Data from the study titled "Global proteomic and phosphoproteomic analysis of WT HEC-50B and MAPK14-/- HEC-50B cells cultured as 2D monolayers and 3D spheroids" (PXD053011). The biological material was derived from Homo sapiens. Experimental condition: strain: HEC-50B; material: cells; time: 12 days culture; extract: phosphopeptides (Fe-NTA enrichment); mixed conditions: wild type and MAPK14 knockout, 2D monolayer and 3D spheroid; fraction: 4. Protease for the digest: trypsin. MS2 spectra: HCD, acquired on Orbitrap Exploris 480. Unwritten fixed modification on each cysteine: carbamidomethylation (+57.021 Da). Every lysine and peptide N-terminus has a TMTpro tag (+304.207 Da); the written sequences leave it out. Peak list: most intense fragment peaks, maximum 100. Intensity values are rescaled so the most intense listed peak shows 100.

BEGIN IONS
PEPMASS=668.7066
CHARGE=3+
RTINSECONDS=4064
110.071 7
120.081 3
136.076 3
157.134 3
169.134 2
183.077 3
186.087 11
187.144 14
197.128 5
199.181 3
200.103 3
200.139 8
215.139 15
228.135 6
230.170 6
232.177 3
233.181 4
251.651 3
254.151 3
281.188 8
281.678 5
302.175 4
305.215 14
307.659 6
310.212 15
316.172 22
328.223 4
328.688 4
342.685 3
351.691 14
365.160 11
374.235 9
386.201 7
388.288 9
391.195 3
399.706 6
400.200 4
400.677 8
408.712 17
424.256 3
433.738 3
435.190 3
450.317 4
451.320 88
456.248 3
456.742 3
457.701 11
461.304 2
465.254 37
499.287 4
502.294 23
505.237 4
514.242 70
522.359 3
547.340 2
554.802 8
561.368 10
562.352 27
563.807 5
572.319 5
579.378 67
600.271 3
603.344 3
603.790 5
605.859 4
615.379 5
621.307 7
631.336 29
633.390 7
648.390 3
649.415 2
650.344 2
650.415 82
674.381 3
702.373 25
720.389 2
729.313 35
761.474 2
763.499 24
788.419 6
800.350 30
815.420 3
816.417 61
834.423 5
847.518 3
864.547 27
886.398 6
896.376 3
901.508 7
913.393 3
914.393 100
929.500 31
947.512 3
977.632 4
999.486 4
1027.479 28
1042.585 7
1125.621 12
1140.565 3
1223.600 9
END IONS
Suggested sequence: S[Phospho]QEANLLTLAQK
Probability correct: 99%
Modified residues: phosphorylation on S1
Formula: C72[13C]14H149N18[15N]4O29P
Error: +1.5 ppm
Explained intensity: 66%
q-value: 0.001
Organism: Homo sapiens
Observed mass: 2003.098 Da
Specificity: one end was not made by the enzyme
Stretches of unproven order: S1-Q2
Peak identities:
mz,ion
186.087,internal AN
187.144,internal LT-28
197.128,internal LT-18
200.103,internal AQ
200.139,internal NL-28
215.139,internal LT
228.135,internal NL
281.678,y2-17^2
305.215,intact tag
310.212,internal LLT-18
328.223,internal LLT
451.320,y1
502.294,b2-98
561.368,y2-18
562.352,y2-17
579.378,y2
600.271,b2
631.336,b3-98
633.390,y3-17
650.415,y3
702.373,b4-98
729.313,b3
763.499,y4
800.350,b4
816.417,b5-98
847.518,y5-17
864.547,y5
886.398,a5
896.376,b5-18
914.393,b5
929.500,b6-98
977.632,y6
999.486,a6
1027.479,b6
1042.585,b7-98
1140.565,b7
1223.600,b8-18